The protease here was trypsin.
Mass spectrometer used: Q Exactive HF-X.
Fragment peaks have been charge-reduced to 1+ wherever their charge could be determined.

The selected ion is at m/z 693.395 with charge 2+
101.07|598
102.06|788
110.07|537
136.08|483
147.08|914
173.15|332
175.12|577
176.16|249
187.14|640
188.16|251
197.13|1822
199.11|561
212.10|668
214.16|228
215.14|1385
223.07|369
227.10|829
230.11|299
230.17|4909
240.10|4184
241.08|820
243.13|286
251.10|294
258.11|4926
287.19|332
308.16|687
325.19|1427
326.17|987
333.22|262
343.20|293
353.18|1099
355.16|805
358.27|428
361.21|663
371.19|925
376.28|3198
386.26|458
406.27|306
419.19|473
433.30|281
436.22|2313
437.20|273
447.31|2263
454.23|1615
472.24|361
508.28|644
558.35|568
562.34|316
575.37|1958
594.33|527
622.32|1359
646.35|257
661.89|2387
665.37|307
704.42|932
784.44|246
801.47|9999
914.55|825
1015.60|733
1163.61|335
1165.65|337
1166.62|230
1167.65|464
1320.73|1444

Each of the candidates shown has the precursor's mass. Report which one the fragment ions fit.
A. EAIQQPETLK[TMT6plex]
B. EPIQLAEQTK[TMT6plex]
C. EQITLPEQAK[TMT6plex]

Final answer: C, EQITLPEQAK[TMT6plex]. The b and y ions that match come to 1 for A, 2 for B and 10 for C.

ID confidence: very strong
Annotated peaks: 101.07 (Imm-Q), 102.06 (a1), 187.14 (IT-CO internal), 197.13 (IT-H2O internal), 199.11 (PE-CO internal), 215.14 (IT internal), 227.10 (PE internal), 230.11 (a2), 230.17 (cleaved tag), 240.10 (b2-H2O), 241.08 (b2-NH3), 258.11 (b2), 343.20 (a3), 353.18 (b3-H2O), 355.16 (PEQ internal), 358.27 (y1-H2O), 371.19 (b3), 376.28 (y1), 447.31 (y2), 454.23 (b4-H2O), 472.24 (b4), 558.35 (y3-NH3), 575.37 (y3), 704.42 (y4), 784.44 (y5-NH3), 801.47 (y5), 914.55 (y6), 1015.60 (y7)